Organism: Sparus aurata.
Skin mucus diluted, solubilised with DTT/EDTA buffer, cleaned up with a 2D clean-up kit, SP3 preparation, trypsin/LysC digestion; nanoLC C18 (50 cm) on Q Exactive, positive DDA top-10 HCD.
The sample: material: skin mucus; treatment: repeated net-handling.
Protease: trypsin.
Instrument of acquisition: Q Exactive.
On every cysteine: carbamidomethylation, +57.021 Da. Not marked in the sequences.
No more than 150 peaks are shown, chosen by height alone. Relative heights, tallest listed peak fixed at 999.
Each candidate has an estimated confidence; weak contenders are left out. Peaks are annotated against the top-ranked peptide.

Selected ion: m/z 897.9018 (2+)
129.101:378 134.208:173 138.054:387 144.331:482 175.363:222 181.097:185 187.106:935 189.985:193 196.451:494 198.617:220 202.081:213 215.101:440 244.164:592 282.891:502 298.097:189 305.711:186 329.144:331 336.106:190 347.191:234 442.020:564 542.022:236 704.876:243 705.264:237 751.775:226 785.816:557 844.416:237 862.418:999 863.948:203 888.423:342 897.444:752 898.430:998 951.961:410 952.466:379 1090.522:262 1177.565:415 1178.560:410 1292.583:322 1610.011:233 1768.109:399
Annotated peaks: 129.101 is y1-H2O | 187.106 is a2 | 215.101 is b2 | 244.164 is y2 | 329.144 is b3 | 705.264 is b7 | 844.416 is y9-H2O | 862.418 is y9 | 1090.522 is y11 | 1177.565 is y12 | 1178.560 is y12 iso1 | 1292.583 is y13
Matches:
- DVNSSDSDLSSAGTNTPK (0.90)
Modifications: none
Molecular formula: C70H115N21O34
Matched intensity: 37%
Backbone bonds with an ion: 7 of 17
Taxon: Sparus aurata
Stretches of unproven order: D1-V2, D8-L9, S10-T16, P17-K18